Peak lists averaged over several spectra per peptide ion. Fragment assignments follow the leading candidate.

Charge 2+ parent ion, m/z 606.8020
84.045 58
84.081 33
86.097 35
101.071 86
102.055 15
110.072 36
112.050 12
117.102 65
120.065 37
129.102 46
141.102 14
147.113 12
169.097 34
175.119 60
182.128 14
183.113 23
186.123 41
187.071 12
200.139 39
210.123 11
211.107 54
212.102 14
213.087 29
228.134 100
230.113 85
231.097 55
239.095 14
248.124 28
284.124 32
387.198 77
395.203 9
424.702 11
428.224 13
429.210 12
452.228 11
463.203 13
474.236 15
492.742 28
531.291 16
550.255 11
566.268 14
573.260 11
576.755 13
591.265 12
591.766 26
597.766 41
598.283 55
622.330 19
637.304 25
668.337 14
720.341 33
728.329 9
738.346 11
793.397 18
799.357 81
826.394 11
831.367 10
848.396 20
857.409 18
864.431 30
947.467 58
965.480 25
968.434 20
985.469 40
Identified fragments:
ion	m/z
Q-NH3 immonium	84.045
L/I immonium	86.097
Q immonium	101.071
y1-H2O	102.055
H immonium	110.072
y1	120.065
a2	200.139
b2-H2O	210.123
b2-NH3	211.107
b2	228.134
y2-H2O	230.113
y2-NH3	231.097
y2	248.124
SGIH internal	395.203
b10-H2O^2+	474.236
y6-H2O	573.260
p-NH3^2+	598.283
b6	622.330
y7	728.329
b8	793.397
b9	864.431
b10-H2O	947.467
b10	965.480
y10-NH3	968.434
y10	985.469
Call: VQSGIHGNATQT (99%)
Mods: none
Formula: C49H81N17O19
Species: Escherichia coli
Order taken from the database: V1-Q2, S3-I5, G7-N8

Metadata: The origin of the sample is Escherichia coli. Note that fragmentation was by HCD.